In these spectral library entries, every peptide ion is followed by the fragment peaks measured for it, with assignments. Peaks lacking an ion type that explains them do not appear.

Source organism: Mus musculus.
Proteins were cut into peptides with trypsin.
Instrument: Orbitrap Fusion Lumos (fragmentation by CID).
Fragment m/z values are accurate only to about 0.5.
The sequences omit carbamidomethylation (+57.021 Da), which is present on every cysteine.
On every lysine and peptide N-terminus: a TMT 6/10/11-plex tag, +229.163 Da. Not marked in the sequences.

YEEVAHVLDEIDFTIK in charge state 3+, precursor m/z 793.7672
376.17 23 y1
479.82 22 b6^2
489.38 22 y2
529.30 27 b7^2
590.34 17 y3
643.54 35 b9^2
707.82 100 b10^2
732.31 18 b4-H2O
737.48 28 y4
750.27 27 b4
764.47 42 b11^2
822.39 39 b12^2
852.44 54 y5
853.41 15 y5 M+1
895.66 36 b13^2
929.48 15 y14^2
937.04 82 b14-H2O^2
946.01 29 b14^2
1002.46 16 b15^2
1209.56 17 y8
How sure: 99%